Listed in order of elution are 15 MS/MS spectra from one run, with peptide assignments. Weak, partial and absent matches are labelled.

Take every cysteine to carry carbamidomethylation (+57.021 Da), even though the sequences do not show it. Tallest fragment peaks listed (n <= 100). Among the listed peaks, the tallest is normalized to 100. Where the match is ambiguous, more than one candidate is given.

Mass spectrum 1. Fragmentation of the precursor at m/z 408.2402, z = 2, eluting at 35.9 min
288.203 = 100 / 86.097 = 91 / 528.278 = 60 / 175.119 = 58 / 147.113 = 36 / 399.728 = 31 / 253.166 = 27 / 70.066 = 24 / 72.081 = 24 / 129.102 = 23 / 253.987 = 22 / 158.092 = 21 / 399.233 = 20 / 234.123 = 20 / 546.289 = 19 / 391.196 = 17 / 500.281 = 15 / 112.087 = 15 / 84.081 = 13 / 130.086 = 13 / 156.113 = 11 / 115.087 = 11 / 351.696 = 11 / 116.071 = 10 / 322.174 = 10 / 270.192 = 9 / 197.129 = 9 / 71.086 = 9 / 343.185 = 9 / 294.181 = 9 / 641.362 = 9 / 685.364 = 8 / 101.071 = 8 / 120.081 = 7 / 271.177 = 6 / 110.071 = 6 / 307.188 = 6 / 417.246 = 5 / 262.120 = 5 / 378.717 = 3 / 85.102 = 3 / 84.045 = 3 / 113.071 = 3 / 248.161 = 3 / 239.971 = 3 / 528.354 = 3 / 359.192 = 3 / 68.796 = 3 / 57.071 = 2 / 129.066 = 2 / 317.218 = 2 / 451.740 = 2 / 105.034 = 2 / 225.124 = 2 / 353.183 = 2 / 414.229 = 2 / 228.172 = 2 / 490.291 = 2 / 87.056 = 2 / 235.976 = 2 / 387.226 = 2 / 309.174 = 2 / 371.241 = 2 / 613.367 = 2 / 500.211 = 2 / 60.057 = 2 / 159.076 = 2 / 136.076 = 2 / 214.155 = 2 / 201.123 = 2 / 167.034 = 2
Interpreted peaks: none made
First choice: unknown

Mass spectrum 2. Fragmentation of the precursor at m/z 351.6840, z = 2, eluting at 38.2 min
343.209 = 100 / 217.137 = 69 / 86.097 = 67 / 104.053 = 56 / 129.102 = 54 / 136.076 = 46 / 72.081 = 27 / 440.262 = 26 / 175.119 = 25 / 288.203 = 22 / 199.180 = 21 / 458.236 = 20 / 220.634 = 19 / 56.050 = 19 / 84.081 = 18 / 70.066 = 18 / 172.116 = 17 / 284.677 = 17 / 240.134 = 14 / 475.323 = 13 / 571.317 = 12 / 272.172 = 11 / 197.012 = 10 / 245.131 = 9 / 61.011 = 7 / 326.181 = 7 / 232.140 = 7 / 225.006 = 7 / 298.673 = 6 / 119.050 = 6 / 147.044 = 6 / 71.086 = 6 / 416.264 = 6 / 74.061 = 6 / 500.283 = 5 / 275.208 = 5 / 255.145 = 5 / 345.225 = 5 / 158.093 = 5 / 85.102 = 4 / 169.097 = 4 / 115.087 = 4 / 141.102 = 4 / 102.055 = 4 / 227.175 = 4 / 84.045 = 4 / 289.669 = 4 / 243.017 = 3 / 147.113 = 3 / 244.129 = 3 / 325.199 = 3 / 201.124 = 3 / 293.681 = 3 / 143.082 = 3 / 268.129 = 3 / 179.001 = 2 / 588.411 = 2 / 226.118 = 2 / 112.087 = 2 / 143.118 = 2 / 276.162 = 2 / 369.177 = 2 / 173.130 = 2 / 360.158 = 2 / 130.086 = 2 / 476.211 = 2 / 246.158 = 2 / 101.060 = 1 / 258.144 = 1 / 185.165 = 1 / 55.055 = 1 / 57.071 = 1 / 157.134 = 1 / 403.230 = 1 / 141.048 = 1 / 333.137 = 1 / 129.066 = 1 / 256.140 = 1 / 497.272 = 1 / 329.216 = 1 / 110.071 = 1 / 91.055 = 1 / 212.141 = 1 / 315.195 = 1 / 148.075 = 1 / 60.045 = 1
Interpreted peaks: none made
First choice: unassigned

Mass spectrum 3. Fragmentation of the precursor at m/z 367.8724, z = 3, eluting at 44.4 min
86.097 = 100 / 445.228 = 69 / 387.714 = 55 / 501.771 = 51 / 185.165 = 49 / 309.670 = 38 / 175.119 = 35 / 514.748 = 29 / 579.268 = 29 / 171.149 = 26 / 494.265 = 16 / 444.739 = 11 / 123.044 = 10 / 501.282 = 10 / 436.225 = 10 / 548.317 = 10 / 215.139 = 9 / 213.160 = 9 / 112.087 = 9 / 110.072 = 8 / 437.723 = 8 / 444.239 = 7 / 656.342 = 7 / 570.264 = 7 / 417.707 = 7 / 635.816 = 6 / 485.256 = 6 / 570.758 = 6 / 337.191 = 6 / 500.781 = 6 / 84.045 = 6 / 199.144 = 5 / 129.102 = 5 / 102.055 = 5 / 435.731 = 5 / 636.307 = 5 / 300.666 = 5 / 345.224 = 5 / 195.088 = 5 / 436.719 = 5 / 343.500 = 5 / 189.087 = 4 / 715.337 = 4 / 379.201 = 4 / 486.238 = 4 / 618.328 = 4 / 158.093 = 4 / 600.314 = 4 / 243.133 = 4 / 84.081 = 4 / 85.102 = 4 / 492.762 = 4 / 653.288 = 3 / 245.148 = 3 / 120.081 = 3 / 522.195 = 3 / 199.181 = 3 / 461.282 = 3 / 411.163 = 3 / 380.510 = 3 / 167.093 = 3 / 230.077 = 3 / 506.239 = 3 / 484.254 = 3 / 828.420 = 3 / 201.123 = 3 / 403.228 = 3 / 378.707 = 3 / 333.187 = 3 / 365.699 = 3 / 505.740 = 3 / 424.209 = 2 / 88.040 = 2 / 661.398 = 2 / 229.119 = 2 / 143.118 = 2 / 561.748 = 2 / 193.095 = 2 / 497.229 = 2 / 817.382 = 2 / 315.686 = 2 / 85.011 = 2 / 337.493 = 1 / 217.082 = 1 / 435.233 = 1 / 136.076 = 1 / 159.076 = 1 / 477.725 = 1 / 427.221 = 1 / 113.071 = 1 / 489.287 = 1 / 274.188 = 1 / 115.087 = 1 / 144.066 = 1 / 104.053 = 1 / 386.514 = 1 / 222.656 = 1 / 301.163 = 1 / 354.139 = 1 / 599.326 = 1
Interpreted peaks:
175.119  y1
403.228  y3
337.191  y6^2
387.714  y7^2
445.228  y8^2
501.771  y9^2
213.160  b2
158.093  y1-17
599.326  y5-17
656.342  y6-17
378.707  y7-18^2
379.201  y7-17^2
436.225  y8-18^2
436.719  y8-17^2
492.762  y9-18^2
185.165  a2
159.076  TG internal
189.087  DT-28 internal
201.123  LD-28 internal
217.082  DT internal
229.119  LD internal
86.097  Imm-L/I
88.040  Imm-D
112.087  Imm-R-17
First choice: VLDTGGRIDR (highly likely)

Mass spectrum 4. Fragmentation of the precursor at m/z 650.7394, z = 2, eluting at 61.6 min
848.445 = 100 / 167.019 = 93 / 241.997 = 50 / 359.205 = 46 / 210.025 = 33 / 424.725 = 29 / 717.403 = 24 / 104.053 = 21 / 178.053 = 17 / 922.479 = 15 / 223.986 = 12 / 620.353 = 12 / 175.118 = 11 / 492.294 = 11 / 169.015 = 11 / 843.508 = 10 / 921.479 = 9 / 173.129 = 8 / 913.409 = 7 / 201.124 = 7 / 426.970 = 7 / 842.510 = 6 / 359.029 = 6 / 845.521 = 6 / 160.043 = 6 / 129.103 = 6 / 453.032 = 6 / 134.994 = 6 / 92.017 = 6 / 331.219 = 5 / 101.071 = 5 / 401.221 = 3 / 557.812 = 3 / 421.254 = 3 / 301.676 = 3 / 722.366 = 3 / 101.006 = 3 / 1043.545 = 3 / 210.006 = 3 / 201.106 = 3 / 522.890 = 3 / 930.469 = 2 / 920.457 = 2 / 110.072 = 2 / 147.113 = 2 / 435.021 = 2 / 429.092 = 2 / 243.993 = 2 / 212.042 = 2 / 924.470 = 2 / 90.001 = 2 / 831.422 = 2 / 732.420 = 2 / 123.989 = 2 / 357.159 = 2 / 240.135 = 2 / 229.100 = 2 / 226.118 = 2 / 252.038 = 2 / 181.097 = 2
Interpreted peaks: none made
First choice: none found

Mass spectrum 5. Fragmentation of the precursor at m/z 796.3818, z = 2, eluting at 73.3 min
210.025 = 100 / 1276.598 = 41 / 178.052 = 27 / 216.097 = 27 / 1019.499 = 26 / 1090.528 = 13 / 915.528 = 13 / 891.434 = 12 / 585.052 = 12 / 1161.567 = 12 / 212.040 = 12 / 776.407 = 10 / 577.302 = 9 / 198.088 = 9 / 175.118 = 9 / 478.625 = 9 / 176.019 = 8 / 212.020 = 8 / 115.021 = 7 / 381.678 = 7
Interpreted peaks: none made
First choice: none found

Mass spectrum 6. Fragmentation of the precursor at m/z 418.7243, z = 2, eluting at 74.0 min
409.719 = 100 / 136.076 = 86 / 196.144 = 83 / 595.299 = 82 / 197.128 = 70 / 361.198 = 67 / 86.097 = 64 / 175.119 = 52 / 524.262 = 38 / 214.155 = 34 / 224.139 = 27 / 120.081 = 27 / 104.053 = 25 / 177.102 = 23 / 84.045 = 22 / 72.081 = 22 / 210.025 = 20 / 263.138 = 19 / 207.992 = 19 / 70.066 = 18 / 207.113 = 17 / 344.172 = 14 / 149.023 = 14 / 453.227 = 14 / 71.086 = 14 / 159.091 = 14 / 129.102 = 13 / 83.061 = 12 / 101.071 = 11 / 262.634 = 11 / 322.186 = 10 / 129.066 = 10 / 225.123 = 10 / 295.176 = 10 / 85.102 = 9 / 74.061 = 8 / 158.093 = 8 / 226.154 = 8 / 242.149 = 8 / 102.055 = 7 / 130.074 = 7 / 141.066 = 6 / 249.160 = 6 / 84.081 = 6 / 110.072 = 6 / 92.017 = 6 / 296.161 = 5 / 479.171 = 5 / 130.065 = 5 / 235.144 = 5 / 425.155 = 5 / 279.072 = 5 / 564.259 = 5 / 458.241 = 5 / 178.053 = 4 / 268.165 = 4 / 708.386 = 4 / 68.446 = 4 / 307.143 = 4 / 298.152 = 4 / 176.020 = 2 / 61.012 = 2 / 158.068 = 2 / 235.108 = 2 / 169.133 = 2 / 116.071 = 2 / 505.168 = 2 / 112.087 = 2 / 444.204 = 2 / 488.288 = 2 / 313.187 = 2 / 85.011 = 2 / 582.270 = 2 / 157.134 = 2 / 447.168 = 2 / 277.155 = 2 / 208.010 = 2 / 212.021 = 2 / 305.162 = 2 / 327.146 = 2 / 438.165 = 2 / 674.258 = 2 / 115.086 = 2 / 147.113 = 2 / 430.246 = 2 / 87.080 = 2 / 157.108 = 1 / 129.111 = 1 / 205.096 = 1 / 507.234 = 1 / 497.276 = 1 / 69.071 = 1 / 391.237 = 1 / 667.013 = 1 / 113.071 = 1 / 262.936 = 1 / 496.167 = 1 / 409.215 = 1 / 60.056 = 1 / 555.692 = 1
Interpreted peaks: none made
First choice: no peptide assigned

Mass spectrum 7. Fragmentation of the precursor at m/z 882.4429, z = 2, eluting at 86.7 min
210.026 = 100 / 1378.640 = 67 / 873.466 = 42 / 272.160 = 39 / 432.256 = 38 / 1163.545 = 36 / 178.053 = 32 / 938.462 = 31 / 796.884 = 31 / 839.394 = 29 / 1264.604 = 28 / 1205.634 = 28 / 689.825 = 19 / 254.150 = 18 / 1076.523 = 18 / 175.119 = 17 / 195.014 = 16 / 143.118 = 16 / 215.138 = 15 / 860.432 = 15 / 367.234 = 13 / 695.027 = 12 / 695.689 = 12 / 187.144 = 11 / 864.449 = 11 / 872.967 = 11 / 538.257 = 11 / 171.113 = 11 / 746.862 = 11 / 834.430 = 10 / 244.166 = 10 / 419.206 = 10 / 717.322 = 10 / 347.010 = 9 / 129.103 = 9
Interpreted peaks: none made
First choice: unassigned

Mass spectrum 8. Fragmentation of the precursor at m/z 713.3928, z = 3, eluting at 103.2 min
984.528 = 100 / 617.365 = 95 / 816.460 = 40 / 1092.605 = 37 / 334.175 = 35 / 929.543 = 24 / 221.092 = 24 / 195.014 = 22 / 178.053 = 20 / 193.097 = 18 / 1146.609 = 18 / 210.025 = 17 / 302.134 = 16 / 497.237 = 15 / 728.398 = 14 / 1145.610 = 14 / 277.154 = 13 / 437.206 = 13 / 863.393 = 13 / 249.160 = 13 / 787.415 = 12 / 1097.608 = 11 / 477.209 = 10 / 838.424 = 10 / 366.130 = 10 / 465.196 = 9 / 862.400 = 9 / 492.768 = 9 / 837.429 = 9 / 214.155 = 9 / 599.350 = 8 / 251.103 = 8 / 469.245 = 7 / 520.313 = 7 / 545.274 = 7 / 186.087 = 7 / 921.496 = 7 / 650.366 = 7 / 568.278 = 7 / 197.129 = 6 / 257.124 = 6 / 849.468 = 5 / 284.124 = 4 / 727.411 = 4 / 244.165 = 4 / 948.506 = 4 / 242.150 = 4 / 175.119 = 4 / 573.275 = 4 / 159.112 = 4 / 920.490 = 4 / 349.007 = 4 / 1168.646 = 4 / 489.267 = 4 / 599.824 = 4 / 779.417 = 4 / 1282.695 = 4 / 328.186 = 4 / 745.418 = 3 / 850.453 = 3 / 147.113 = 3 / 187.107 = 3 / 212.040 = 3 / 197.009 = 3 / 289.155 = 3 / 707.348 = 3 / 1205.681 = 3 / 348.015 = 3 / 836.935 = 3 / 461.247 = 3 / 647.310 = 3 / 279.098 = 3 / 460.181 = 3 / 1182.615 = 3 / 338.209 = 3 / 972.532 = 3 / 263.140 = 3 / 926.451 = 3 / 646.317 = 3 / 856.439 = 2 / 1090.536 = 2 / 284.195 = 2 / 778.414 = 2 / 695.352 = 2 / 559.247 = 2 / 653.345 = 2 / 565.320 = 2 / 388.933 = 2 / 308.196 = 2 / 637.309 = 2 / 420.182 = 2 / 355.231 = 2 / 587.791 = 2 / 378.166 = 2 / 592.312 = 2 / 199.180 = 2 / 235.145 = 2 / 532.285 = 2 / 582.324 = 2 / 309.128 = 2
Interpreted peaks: none made
First choice: no confident match
Several fragments fit a peptide of similar m/z: VSDYVGYANAIPGARPLMDK (3+, m/z 713.03): y1 147.113, b2 187.107, b3 302.134, b4 465.196, y9 984.528, y10 1097.608, y11 1168.646, y12 1282.695

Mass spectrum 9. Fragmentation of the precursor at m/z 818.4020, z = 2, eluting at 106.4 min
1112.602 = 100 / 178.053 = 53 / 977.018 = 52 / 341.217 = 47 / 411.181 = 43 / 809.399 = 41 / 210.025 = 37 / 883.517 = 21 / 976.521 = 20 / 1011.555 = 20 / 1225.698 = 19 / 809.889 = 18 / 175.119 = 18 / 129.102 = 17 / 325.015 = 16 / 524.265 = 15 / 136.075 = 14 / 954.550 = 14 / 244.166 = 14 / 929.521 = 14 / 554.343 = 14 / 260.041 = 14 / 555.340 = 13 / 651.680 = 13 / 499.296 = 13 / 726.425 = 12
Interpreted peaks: none made
First choice: not identified

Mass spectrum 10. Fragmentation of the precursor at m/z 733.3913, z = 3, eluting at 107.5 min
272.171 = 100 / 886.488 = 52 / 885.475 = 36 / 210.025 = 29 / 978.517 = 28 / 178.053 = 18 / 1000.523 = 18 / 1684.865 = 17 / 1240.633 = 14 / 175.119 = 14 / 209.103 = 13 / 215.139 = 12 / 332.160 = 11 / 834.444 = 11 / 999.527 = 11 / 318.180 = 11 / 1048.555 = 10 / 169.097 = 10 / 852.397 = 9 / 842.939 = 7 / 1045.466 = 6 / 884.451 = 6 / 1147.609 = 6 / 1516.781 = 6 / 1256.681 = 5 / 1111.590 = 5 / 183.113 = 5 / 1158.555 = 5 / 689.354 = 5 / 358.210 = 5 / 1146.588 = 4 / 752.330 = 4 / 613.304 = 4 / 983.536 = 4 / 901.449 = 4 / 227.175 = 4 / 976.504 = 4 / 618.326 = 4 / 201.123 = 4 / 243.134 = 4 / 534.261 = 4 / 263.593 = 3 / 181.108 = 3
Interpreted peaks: none made
First choice: none found

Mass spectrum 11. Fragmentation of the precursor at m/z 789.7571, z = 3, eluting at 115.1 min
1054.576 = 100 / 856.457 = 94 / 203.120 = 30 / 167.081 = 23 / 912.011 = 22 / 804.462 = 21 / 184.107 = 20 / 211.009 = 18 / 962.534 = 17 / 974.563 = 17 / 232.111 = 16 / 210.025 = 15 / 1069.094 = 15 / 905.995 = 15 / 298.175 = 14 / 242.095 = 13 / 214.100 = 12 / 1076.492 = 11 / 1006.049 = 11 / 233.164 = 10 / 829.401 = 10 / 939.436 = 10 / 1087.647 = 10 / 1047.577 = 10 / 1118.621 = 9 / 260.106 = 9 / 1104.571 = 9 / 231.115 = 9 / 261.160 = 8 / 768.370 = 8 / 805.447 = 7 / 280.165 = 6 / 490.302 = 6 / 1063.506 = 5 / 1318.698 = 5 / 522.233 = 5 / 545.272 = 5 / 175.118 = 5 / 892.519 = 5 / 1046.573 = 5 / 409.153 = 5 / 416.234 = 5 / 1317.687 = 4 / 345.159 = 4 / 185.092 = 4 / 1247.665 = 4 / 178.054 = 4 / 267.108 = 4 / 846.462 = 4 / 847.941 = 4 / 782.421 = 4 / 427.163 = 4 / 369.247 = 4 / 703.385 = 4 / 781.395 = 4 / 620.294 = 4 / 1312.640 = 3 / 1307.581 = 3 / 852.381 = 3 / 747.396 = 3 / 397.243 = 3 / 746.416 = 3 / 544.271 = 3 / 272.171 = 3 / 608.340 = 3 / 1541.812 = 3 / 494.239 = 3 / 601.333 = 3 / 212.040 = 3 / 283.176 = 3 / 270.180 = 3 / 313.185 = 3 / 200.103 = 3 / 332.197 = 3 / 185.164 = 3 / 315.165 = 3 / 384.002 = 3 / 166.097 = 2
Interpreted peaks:
175.118  y1
892.519  y7
856.457  y14^2
905.995  y15^2
962.534  y16^2
1006.049  y17^2
1054.576  y18^2
703.385  y18^3
260.106  b2
847.941  y14-17^2
242.095  b2-18
427.163  b4-17
232.111  a2
280.165  PSL-18 internal
298.175  PSL internal
397.243  PSLV internal
First choice: QMPSLVPPRPEQDQIVTYLR (highly likely)
Probably mixed in: MVGGVTPGKGGTTHLGLPVFNTVK (3+, m/z 789.76): b2 231.115, b4 345.159, b6 545.272, y5 608.340, y7 804.462, y9 974.563, y10 1087.647

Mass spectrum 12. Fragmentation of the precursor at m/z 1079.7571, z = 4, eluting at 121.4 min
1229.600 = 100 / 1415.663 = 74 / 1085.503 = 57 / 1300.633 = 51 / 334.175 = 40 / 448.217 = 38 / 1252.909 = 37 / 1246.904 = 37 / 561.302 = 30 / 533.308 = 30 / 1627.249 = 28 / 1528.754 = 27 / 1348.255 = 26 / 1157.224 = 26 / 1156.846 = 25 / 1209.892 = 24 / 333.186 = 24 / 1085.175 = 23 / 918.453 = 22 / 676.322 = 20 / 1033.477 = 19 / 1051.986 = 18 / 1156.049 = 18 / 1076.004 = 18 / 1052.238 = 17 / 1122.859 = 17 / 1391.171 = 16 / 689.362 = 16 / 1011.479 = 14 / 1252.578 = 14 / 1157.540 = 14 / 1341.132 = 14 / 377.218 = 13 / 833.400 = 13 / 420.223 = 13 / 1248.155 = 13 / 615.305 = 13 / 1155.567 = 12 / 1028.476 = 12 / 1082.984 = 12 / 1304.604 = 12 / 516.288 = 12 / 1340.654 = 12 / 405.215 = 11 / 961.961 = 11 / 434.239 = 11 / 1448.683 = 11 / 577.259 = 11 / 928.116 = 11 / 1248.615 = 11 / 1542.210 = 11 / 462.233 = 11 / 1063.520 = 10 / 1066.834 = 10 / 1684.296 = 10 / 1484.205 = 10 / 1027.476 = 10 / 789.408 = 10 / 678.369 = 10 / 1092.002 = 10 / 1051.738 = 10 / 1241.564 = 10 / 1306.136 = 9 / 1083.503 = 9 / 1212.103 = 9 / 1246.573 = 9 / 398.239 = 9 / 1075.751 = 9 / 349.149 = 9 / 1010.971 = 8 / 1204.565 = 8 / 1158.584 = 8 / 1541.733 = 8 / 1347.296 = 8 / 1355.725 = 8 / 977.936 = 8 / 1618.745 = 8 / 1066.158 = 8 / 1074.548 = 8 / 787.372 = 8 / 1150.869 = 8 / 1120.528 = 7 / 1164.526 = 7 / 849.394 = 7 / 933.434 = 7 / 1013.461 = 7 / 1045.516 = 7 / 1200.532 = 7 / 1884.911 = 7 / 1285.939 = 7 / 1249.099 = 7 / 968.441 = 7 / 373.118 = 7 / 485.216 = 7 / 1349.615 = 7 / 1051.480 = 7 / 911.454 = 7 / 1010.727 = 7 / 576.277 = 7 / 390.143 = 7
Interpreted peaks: none made
First choice: no peptide assigned

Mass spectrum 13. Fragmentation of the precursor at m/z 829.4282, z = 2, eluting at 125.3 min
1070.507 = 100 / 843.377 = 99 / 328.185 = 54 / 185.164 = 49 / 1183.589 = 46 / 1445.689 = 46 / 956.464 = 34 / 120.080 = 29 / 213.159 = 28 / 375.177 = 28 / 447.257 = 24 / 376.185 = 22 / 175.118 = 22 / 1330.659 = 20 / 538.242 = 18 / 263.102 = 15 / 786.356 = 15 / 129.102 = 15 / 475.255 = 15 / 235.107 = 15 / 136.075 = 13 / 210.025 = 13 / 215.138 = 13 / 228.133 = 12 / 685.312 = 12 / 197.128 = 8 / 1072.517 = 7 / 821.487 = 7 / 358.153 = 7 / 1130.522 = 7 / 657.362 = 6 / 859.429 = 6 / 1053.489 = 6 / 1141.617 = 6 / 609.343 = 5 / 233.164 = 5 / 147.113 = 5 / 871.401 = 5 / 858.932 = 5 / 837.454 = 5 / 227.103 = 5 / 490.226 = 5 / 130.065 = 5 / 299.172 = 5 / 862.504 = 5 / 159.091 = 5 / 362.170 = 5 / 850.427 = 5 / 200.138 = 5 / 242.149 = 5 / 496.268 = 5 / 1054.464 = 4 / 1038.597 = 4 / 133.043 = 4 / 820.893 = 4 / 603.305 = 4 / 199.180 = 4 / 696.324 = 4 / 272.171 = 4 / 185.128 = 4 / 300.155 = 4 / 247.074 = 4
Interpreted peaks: none made
First choice: unknown

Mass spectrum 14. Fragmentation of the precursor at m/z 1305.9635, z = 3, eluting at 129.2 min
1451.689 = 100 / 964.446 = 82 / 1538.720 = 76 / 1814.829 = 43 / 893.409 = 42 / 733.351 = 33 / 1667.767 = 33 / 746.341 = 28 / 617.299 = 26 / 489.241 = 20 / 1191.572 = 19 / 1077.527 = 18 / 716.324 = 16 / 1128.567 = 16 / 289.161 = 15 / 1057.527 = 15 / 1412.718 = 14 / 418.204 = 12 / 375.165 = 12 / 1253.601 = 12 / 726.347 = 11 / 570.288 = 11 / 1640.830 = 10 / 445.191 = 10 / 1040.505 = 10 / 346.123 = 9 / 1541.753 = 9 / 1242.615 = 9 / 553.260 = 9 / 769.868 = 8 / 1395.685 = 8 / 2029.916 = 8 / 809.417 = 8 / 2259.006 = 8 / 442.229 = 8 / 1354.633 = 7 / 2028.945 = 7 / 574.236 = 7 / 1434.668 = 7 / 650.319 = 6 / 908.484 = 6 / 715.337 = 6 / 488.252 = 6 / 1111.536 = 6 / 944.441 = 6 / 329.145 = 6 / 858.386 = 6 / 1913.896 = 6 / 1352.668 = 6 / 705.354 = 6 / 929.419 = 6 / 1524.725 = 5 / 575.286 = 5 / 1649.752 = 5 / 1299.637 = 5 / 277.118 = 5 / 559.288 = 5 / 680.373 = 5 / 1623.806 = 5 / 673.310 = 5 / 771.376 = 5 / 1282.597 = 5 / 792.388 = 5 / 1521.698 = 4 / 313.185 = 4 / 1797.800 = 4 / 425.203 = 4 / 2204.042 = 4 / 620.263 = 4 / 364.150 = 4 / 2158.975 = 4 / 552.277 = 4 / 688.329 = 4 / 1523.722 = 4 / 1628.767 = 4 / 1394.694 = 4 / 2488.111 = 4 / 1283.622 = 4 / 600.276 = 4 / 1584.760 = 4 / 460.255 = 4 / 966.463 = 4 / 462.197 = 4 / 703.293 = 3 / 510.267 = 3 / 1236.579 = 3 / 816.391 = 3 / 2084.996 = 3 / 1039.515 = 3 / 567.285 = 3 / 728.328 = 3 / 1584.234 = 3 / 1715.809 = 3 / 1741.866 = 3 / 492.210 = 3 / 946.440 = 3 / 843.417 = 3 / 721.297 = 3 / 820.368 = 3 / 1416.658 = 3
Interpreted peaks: none made
First choice: unidentified

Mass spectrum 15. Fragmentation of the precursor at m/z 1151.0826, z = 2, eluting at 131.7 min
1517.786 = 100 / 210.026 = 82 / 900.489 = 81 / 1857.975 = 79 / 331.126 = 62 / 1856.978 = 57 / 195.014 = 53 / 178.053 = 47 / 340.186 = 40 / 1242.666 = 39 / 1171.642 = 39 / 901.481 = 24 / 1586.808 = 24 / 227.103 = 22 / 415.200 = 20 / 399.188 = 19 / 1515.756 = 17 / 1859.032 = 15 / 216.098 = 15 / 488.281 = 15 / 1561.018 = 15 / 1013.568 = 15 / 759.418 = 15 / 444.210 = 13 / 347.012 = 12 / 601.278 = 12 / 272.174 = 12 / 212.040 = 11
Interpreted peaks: none made
First choice: no reliable match
Several fragments fit a peptide of similar m/z: WLDWLADSAASALPSLDEALR (2+, m/z 1150.59): b3 415.200, y4 488.281, b4 601.278, y9 1013.568, y12 1242.666, y15 1515.756, y16 1586.808

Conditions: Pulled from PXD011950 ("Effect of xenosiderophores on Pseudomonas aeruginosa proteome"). The specimen is from Pseudomonas aeruginosa PAO1. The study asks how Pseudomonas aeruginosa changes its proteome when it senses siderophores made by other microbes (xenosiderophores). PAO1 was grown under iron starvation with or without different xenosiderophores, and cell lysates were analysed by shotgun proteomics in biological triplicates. Protein digestion was performed with trypsin. Spectra from Q Exactive.